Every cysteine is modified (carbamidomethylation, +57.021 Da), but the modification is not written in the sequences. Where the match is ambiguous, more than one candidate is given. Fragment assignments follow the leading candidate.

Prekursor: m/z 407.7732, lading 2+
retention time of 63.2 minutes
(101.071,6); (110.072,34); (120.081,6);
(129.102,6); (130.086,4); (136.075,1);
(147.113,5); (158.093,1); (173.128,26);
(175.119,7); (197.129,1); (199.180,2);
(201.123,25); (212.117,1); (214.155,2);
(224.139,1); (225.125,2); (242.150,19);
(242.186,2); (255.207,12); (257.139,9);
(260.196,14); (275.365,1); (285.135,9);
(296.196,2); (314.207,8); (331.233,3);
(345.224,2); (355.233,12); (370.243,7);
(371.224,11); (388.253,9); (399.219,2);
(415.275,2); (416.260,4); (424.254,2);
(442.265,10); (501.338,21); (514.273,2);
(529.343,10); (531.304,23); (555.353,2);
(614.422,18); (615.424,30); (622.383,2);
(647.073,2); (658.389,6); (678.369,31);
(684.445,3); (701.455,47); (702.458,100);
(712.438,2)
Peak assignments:
147.113 → y1 +K
260.196 → y2 +L
388.253 → y3 +Q
501.338 → y4 +L
614.422 → y5 +L
701.455 → y6 +S
201.123 → b2 +IS
314.207 → b3 +L
555.353 → b5 +LQ
129.102 → y1-H2O
130.086 → y1-NH3
242.186 → y2-H2O
370.243 → y3-H2O
296.196 → b3-H2O
173.128 → a2
355.233 → int LLQ
442.265 → int SLLQ
101.071 → imm. Q
Ranked matches:
1. ISLLQLK: near certain
Modified residues: none | Calculated monoisotopic mass: 813.5324 Da | Precursor error: -0.7 ppm | Cleavages seen: 6 of 6 | Observed mass: 813.532 Da | Residues the ladder does not order: none

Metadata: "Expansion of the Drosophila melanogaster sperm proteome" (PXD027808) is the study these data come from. Species of origin: Drosophila melanogaster. Experimental condition: strain: w1118; material: sperm from seminal vesicles; time: 7 days old; medium: cornmeal medium. Digestion was done with trypsin. For these measurements the instrument was Q Exactive.